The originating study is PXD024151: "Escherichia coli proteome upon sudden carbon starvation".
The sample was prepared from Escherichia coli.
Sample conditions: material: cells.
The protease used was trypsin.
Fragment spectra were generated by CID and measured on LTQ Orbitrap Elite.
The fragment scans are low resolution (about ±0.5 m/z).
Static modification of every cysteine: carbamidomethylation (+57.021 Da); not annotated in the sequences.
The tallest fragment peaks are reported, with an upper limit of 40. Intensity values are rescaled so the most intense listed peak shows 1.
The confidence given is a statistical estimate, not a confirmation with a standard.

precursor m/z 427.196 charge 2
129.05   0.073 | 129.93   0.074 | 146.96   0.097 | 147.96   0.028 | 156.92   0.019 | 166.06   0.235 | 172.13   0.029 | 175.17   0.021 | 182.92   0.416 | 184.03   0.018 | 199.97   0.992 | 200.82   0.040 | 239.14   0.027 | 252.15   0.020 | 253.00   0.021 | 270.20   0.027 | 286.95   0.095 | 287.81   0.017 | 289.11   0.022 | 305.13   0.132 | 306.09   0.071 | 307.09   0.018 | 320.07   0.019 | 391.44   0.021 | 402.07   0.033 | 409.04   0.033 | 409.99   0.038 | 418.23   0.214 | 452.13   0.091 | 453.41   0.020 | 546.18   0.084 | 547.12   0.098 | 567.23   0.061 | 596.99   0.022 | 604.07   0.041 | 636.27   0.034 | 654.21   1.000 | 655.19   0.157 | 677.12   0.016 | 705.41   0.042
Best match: AQSDYNR
Chance of being right: 0.99
Modified residues: none
Chemical formula: C34H52N12O14
Monoisotopic mass: 852.3726 Da
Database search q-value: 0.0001
Source protein: Multidrug export protein EmrA (emrA, P27303)
Precursor neutral mass: 852.377 Da
Stretches of unproven order: A1-Q2
Matched peaks:
mz,ion
175.17,y1
289.11,y2
452.13,y3
567.23,y4
654.21,y5
199.97,b2
286.95,b3
402.07,b4
636.27,y5-18
182.92,b2-17
547.12,b5-18
172.13,a2
418.23,precursor-18^2
655.19,y5+i